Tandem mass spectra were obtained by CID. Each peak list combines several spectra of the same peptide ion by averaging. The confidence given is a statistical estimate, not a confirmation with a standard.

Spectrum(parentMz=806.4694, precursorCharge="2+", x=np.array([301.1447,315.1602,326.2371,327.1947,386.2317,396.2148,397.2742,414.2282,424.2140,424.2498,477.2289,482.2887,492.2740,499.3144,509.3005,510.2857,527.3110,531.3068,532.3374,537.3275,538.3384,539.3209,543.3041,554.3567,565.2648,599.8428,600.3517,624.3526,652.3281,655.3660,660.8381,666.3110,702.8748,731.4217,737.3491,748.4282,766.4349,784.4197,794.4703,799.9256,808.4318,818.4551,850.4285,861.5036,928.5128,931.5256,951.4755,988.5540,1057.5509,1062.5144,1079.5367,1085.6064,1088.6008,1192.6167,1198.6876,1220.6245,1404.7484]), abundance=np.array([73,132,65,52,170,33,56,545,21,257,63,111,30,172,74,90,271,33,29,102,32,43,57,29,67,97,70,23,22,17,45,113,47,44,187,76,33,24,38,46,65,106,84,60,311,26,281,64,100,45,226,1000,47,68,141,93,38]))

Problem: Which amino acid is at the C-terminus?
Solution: Lysine (K).

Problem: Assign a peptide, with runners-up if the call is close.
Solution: ISNVLPGISSIVEGVK
Probability correct: 0.99
Other contenders: none close

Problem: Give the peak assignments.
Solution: 301.1447 is int. SNV, 315.1602 is b3, 327.1947 is int. NVL, 386.2317 is a4, 396.2148 is b4-H2O, 414.2282 is b4, 424.2498 is int. NVLP, 499.3144 is a5, 509.3005 is b5-H2O, 510.2857 is b5-NH3, 527.3110 is b5, 531.3068 is y5, 543.3041 is y11++, 599.8428 is y12++, 600.3517 is y12++ M+1, 624.3526 is b6, 731.4217 is y7, 794.4703 is b8, 818.4551 is y8, 931.5256 is y9, 988.5540 is y10, 1085.6064 is y11, 1198.6876 is y12